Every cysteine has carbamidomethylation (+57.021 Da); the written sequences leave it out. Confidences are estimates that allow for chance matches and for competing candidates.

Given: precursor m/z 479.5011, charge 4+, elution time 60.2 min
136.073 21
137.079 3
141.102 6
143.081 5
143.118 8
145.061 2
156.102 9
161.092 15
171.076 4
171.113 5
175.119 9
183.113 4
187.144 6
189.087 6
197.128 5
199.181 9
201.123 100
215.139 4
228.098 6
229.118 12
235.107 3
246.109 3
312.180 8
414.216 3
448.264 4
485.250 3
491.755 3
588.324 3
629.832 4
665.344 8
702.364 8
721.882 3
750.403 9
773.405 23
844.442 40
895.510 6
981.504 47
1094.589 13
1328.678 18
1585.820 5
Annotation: immonium Y = 136.073, int AA = 143.081, int GL-CO = 143.118, int SG = 145.061, int TS-CO = 161.092, int TS-H2O = 171.076, int GL = 171.113, y1 = 175.119, int IT-CO = 187.144, int TS = 189.087, int IT-H2O = 197.128, a2 = 201.123, int IT = 215.139, int TSG-H2O = 228.098, b2 = 229.118, int AY = 235.107, int TSG = 246.109, y2 = 312.180, y7-NH3^2+ = 414.216, int AYLH = 485.250, y4 = 588.324, y5 = 702.364, y6 = 773.405, y7 = 844.442, y8 = 981.504, y9 = 1094.589, y11 = 1328.678, y14 = 1585.820
Shortlist: {"DITSGLAYLHAANYIHR": 0.99}
Molecular formula: C86H131N25O25
Monoisotopic mass: 1913.9748 Da
Intensity explained: 85%
Bond coverage: 11 of 16
Residues whose order the peaks leave open: D1-I2, S4-L6, A7-Y8, Y14-I15

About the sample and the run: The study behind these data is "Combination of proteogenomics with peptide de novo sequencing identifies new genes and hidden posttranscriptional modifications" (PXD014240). The origin of the sample is Sordaria macrospora. Sample details: strain: R19027 (wild type); genotype: wild type; genome: PRJNA391581; material: mycelium; time: 7 days; medium: BMM liquid medium; method: trypsin digestion, pH 8. The digesting enzyme was trypsin.